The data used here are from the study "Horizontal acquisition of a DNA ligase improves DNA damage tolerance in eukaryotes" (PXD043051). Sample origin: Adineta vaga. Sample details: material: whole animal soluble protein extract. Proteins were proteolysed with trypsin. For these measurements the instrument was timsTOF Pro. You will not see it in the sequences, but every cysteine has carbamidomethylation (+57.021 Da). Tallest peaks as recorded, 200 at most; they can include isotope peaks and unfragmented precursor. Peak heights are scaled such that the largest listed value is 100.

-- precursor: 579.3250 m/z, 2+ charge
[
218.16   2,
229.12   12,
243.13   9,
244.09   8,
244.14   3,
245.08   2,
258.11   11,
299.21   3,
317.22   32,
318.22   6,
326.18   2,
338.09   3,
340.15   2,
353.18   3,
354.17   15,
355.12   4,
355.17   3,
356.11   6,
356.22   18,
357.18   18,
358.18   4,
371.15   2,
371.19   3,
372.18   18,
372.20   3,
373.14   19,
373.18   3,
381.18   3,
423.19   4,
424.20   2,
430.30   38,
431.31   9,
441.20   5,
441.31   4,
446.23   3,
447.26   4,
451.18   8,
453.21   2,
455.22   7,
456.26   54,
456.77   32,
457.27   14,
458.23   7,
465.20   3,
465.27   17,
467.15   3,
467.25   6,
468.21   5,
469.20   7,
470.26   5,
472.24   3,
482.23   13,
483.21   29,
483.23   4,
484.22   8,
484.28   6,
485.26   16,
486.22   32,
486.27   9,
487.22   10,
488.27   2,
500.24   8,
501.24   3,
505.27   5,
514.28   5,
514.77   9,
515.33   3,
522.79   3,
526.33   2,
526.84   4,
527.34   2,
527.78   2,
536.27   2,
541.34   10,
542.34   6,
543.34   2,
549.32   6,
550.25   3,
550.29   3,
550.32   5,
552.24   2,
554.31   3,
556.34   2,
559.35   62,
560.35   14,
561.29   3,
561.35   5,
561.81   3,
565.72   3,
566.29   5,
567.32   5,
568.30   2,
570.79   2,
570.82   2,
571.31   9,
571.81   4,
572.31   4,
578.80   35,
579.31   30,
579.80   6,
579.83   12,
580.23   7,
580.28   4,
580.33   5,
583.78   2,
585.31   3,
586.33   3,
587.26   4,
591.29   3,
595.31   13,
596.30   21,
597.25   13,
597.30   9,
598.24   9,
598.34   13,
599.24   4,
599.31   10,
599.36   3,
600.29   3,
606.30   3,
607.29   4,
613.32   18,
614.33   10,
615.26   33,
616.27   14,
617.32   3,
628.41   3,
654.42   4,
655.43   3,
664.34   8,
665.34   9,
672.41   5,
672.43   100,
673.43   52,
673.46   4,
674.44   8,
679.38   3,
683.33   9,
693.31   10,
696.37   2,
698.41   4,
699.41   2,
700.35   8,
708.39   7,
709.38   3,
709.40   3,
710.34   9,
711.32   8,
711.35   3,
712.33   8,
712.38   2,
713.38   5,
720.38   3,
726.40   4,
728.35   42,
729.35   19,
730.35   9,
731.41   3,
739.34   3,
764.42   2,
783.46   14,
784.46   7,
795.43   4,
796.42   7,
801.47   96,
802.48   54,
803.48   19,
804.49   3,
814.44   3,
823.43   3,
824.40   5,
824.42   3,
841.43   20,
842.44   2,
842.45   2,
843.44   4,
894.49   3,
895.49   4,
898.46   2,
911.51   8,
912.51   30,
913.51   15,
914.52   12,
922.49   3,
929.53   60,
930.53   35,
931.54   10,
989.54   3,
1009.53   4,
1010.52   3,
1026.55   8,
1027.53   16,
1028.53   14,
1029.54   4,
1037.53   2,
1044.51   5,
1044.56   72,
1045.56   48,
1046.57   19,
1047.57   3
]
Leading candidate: LDQELELIGK (prob. 0.99)
Chemical formula: C51H88N12O18
Matched intensity: 66%
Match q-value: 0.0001
Precursor neutral mass: 1156.635 Da
Fragment annotation:
317.22,y3
430.30,y4
559.35,y5
672.43,y6
801.47,y7
929.53,y8
465.27,y8 2+
1044.56,y9
522.79,y9 2+
229.12,b2
357.18,b3
486.22,b4
599.31,b5
728.35,b6
841.43,b7
299.21,y3-H2O
541.34,y5-H2O
654.42,y6-H2O
783.46,y7-H2O
911.51,y8-H2O
912.51,y8-NH3
456.26,y8-H2O 2+
1026.55,y9-H2O
1027.53,y9-NH3
514.28,y9-NH3 2+
340.15,b3-NH3
468.21,b4-H2O
469.20,b4-NH3
710.34,b6-H2O
711.32,b6-NH3
823.43,b7-H2O
824.40,b7-NH3
458.23,a4
571.31,a5
700.35,a6
570.82,precursor-NH3 2+
243.13,int EL
244.09,int DQ
258.11,int QE
353.18,int QEL-H2O
354.17,int ELE-H2O
355.12,int DQE-H2O
356.22,int LEL
371.19,int QEL
372.18,int ELE
373.14,int DQE
485.26,int ELEL
244.14,int EL M+1
318.22,y3 M+1
355.17,int ELE-H2O M+1
358.18,b3 M+1
373.18,int ELE M+1
431.31,y4 M+1
456.77,y8-H2O 2+ M+1
457.27,y8-H2O 2+ M+2
486.27,int ELEL M+1
487.22,b4 M+1
542.34,y5-H2O M+1
560.35,y5 M+1
561.35,y5 M+2
572.31,a5 M+1
655.43,y6-H2O M+1
673.43,y6 M+1
674.44,y6 M+2
711.35,b6-H2O M+1
729.35,b6 M+1
784.46,y7-H2O M+1
802.48,y7 M+1
803.48,y7 M+2
842.44,b7 M+1
913.51,y8-NH3 M+1
930.53,y8 M+1
931.54,y8 M+2
1028.53,y9-NH3 M+1
1029.54,y9-NH3 M+2
1045.56,y9 M+1
1046.57,y9 M+2
1047.57,y9 M+3